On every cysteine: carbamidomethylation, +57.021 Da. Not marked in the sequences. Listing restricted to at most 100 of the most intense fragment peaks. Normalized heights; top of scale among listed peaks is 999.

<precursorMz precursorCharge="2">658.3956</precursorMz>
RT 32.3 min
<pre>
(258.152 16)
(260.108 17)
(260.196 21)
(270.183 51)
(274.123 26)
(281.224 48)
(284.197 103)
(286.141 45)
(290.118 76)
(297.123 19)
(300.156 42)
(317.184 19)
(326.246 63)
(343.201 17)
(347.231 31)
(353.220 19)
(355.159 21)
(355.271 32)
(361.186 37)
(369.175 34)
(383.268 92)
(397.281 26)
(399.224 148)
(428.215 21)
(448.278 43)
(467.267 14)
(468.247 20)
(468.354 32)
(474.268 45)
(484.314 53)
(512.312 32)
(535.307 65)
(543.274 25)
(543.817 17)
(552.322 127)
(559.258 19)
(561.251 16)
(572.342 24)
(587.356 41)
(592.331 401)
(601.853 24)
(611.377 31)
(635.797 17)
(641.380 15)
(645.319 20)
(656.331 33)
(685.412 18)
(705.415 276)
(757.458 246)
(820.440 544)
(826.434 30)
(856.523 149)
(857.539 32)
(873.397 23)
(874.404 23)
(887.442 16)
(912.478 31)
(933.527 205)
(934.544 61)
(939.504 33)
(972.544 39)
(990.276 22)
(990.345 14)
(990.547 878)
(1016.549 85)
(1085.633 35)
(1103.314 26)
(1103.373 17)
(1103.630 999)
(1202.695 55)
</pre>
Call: LVLGLDIGSTSIK, probability 99%
Formula: C59H106N14O19; Theoretical neutral mass: 1314.7759 Da; Intensity explained: 72%; Source protein: Type IV pilus biogenesis protein PilM (pilM, Q1D0B0); Species: Myxococcus xanthus; Observed mass: 1314.777 Da; Residues whose order the peaks leave open: I12-K13
Fragment annotation: 1103.630 -> y_11; 990.547 -> y_10; 820.440 -> y_8; 592.331 -> y_6; 705.415 -> y_7; 933.527 -> y_9; 399.224 -> LGLD internal; 552.322 -> y_11^2; 284.197 -> LGL internal; 383.268 -> b_4; 535.307 -> y_5; 326.246 -> b_3; 1202.695 -> y_12; 270.183 -> VLG internal; 286.141 -> GLD internal; 448.278 -> y_4; 972.544 -> y_10-18; 1085.633 -> y_11-18; 355.271 -> a_4; 611.377 -> b_6; 347.231 -> y_3; 601.853 -> y_12^2; 260.196 -> y_2; 467.267 -> y_9^2

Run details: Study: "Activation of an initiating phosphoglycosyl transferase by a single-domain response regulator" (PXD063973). Sample from Myxococcus xanthus DK 1622. Sample conditions: strain: DK1622 background; material: cells. The enzyme used for digestion was trypsin. The instrument in this experiment was Orbitrap Exploris 480; ions were fragmented by HCD.